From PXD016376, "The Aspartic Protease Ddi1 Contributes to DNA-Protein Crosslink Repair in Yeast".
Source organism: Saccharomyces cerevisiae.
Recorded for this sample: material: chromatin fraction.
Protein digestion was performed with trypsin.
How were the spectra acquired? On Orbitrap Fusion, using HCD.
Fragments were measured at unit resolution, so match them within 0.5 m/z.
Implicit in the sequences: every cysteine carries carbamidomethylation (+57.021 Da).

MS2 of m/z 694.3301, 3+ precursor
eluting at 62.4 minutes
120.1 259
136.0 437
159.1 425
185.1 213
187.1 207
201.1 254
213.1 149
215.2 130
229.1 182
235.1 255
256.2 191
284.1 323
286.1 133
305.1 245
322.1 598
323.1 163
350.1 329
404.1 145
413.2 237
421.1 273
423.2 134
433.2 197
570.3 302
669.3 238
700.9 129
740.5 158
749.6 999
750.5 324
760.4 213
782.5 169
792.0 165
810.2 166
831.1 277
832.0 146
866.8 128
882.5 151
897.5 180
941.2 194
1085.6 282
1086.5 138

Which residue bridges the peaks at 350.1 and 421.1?
The observed gap, 71.0, agrees with the residue mass of alanine (A), 71.0.

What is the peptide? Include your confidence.
WYAYPWESTDIVFHTR(+10.01)
Estimated confidence: secure

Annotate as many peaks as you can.
120.1 is imm F, 136.0 is imm Y, 159.1 is imm W, 185.1 is y1, 286.1 is y2, 322.1 is a2, 350.1 is b2, 421.1 is b3, 423.2 is y3, 570.3 is y4, 669.3 is y5, 700.9 is y11 2+, 740.5 is y12-H2O 2+, 749.6 is y12 2+, 782.5 is y6, 831.1 is y13 2+, 866.8 is y14 2+, 897.5 is y7, 1085.6 is y9, 1086.5 is y9 isotope

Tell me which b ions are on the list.
b2 and b3.

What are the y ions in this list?
y1, y2, y3, y4, y5, y6, y7, y9, y11, y12, y13 and y14.

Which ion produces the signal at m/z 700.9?
At m/z 700.9 the ion is y11 2+, which denotes the last 11 residues (WESTDIVFHTR), charge 2+.